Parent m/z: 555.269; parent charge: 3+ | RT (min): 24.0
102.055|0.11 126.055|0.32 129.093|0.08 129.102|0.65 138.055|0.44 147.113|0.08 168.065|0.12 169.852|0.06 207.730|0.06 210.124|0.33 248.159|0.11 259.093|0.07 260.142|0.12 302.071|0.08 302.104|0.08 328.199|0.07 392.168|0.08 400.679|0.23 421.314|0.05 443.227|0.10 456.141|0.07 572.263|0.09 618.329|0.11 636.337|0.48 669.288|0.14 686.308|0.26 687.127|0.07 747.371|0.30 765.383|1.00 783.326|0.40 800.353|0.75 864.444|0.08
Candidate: KAQDENNVEEMKTK
Confidence: very high
Intensity explained: 75%
Source protein: Chaperone protein DnaK (dnaK, A0A3Q8CM07)
Order taken from the database: K1-Q3, E10-K12
Labelled peaks:
y1 +K: 147.113
y2 +T: 248.159
y5 +EMK: 636.337
y6 +E: 765.383
y7 +V: 864.444
b3 +KAQ: 328.199
b4 +D: 443.227
b5 +E: 572.263
b6 +N: 686.308
b7 +N: 800.353
b7++: 400.679
y1-H2O: 129.102
y5-H2O: 618.329
y6-H2O: 747.371
b6-NH3: 669.288
b7-NH3: 783.326
b7-NH3++: 392.168
EE internal: 259.093
MK internal: 260.142
imm. E: 102.055

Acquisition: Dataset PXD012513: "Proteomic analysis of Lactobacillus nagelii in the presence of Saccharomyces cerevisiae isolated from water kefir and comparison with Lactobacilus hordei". Proteolysis was carried out with trypsin. Instrument = Q Exactive HF; fragmentation = HCD.